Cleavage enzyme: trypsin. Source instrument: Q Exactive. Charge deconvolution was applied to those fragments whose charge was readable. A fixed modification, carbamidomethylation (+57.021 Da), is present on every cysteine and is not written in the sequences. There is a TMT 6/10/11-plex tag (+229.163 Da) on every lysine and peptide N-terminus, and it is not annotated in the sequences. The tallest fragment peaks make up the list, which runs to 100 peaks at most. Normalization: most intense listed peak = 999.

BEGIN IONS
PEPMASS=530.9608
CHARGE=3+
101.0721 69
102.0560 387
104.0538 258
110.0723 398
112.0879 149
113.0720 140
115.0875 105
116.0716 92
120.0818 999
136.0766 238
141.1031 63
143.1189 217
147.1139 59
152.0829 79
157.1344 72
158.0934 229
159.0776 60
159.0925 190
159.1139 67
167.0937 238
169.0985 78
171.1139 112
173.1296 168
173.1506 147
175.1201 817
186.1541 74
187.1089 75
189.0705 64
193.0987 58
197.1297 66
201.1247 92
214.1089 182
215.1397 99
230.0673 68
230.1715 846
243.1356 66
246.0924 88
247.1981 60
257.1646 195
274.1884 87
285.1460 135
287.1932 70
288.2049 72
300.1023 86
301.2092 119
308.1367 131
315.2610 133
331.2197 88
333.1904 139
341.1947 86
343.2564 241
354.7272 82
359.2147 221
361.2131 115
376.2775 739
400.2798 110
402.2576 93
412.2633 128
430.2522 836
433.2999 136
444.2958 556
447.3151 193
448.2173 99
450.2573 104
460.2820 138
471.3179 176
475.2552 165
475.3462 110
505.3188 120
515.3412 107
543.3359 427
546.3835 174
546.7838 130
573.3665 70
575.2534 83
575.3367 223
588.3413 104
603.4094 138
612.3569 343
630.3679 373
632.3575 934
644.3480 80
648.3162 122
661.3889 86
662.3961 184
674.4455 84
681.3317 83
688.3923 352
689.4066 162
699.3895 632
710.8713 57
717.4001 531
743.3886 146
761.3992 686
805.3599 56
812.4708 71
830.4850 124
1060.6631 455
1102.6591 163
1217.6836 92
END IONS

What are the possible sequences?
EAISSLEGMGLVR 99%

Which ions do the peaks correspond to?
imm. E 102.0560 | imm. M 104.0538 | imm. R-NH3 112.0879 | y1-NH3 158.0934 | y1 175.1201 | whole tag 230.1715 | int. GMG 246.0924 | y2-NH3 257.1646 | y2 274.1884 | a1 331.2197 | b1 359.2147 | a2 402.2576 | b2 430.2522 | y4 444.2958 | a3 515.3412 | b3 543.3359 | y5 575.3367 | b4-H2O 612.3569 | b4 630.3679 | y6 632.3575 | a5 689.4066 | b5-H2O 699.3895 | b5 717.4001 | y7-H2O 743.3886 | y7 761.3992 | b6-H2O 812.4708 | b6 830.4850

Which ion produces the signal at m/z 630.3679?
The signal at m/z 630.3679 corresponds to b4, namely the first 4 residues (EAIS), charge 1+.